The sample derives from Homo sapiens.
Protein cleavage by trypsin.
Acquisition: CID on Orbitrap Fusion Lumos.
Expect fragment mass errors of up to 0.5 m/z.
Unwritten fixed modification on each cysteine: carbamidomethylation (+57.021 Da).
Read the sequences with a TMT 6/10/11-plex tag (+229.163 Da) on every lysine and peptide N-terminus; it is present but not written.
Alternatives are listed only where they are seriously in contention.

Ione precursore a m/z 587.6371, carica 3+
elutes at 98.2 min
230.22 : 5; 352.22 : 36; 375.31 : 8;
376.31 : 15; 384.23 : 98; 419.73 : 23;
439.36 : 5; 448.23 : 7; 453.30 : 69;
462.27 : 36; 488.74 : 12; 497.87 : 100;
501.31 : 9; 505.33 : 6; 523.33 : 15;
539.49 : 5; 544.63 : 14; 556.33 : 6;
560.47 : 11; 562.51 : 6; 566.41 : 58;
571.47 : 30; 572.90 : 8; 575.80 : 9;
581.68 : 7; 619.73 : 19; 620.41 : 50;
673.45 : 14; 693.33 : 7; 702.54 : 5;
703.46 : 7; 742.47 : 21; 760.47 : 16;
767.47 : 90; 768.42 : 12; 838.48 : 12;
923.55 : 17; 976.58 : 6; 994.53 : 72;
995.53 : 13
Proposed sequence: NSLESYAFN[-17.0265]M[+15.9949]K
Estimated probability: 75%
Observed mass: 1759.889 Da
Peak identities:
mz,ion
376.31,y1
384.23,y4(2+)
419.73,y5(2+)
453.30,b6-H2O(2+)
462.27,b6(2+)
488.74,b7-H2O(2+)
497.87,b7(2+)
501.31,y6(2+)
505.33,y2-H2O
523.33,y2
562.51,b8-H2O(2+)
571.47,b8(2+)
581.68,precursor-H2O(3+)
619.73,b9(2+)
620.41,y3
673.45,b4
693.33,b10(2+)
742.47,b5-H2O
760.47,b5
767.47,y4
768.42,y4 isotope
838.48,y5
923.55,b6
976.58,b7-H2O
994.53,b7
995.53,b7 isotope